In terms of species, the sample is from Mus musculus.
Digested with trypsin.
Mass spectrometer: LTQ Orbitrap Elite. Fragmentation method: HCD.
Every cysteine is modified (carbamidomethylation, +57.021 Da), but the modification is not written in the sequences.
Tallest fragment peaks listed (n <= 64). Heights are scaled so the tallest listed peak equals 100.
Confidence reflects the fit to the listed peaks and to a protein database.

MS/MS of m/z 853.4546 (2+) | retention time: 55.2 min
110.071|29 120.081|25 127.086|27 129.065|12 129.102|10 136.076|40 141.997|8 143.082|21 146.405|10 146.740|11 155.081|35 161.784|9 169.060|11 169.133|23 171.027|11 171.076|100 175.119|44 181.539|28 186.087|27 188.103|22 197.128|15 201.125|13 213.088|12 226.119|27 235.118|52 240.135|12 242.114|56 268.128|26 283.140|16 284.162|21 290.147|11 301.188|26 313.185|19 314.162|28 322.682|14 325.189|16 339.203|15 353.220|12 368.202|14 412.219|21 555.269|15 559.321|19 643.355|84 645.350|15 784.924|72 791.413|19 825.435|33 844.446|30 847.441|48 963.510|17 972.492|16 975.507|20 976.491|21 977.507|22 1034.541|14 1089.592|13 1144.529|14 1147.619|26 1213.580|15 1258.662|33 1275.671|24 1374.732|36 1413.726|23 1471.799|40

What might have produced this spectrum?
- HPPVQLAFQEIGVDR: very strong, 99%

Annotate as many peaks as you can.
110.071 (immonium H), 120.081 (immonium F), 175.119 (y1), 235.118 (b2), 290.147 (y2), 313.185 (internal-QLA), 314.162 (b3-18), 325.189 (internal-PVQ), 559.321 (y5), 784.924 (y14(2+)), 844.446 (precursor-18(2+)), 1034.541 (y9), 1147.619 (y10), 1258.662 (y11-17), 1275.671 (y11), 1374.732 (y12), 1471.799 (y13)